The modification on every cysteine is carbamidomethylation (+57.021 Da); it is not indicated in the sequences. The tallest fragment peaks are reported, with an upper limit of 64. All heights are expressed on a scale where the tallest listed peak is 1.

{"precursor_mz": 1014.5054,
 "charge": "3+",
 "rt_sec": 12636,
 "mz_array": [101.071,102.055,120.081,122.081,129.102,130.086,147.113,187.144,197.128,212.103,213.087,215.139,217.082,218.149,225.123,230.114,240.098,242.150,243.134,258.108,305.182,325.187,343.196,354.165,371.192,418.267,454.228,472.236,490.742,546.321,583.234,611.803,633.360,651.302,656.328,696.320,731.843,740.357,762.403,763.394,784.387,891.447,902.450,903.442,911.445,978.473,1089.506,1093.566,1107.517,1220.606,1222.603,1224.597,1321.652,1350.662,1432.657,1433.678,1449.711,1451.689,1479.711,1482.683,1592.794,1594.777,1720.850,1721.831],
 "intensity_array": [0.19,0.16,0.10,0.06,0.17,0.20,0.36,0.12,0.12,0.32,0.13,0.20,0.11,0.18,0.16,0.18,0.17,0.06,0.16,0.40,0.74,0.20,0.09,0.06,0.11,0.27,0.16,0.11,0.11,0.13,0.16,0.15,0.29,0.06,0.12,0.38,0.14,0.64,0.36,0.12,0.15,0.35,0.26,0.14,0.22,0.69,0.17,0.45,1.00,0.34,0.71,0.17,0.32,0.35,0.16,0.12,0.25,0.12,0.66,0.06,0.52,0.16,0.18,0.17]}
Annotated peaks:
y(1) +K: 147.11
y(2) +A: 218.15
y(3) +S: 305.18
y(4) +I: 418.27
y(5) +Q: 546.32
y(6) +S: 633.36
y(7) +E: 762.40
y(8) +E: 891.45
y(9) +S: 978.47
y(10) +E: 1107.52
y(11) +L: 1220.61
y(12) +T: 1321.65
y(13) +Q: 1449.71
b(2) +(pyro)-QL: 225.12
b(3) +E: 354.17
b(5) +DN: 583.23
b(6) +I: 696.32
b(8)^2+ +QR: 490.74
b(9) +L: 1093.57
b(10) +E: 1222.60
b(10)^2+: 611.80
b(11) +Q: 1350.66
b(12) +E: 1479.71
b(12)^2+: 740.36
b(13) +I: 1592.79
b(14) +Q: 1720.85
b(15)^2+ +T: 911.45
y(1)-H2O: 129.10
y(1)-NH3: 130.09
y(10)-H2O: 1089.51
b(12)-NH3^2+: 731.84
b(15)-H2O^2+: 902.45
a(2): 197.13
internal-TL-CO: 187.14
internal-QT-H2O: 212.10
internal-TL: 215.14
internal-ES: 217.08
internal-QT: 230.11
internal-EQ-H2O: 240.10
internal-IQ: 242.15
internal-LE: 243.13
internal-EQ: 258.11
internal-IQT-H2O: 325.19
internal-IQT: 343.20
internal-LEQ: 371.19
imm. Q: 101.07
imm. E: 102.06
Sequence: (pyro)-QLEDNIQRLEQEIQTLESEESQISAK
Est. probability: 99%
Mods: cyclisation to pyroglutamate on the N-terminus
Molecular formula: C127H209N35O51
Theoretical neutral mass: 3040.4837 Da
Error: +3.5 ppm
Protein: PALM2-AKAP2 fusion protein (PALM2AKAP2, Q9Y2D5)
Residues: 79-104
Species: Homo sapiens
Precursor neutral mass: 3040.494 Da
Order not shown by the fragments: Q1-L2, D4-N5, Q7-R8

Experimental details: Species: Homo sapiens. Enzyme used for proteolysis: trypsin. Spectra were acquired by HCD fragmentation.